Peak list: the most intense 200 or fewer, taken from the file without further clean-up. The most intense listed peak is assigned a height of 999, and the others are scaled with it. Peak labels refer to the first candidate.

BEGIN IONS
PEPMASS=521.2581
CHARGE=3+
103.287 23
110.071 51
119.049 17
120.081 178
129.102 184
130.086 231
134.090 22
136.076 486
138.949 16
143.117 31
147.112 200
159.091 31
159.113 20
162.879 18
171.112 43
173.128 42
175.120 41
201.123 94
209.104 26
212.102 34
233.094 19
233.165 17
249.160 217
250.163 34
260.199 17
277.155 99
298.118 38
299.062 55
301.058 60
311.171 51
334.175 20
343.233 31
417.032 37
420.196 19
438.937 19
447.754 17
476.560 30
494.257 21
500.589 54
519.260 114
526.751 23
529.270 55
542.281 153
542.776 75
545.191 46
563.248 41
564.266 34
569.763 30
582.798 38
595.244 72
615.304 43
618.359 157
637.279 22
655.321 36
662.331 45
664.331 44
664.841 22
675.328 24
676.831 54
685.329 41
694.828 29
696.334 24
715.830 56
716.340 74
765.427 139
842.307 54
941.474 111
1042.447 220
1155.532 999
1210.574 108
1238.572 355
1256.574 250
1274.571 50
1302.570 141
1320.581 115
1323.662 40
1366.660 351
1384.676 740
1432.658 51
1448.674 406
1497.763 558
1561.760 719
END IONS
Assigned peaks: none
Interpretation: unknown
Measured neutral mass: 1560.752 Da

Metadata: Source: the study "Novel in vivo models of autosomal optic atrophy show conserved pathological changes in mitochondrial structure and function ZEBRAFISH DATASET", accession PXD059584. Biological source: Danio rerio. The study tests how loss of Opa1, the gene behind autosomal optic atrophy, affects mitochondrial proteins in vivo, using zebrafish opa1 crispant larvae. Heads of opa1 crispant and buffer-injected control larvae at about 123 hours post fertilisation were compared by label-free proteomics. Protein cleavage by trypsin. These spectra were measured on Q Exactive. Multiply charged fragments may be listed at their singly charged m/z, since the data were charge-deconvoluted.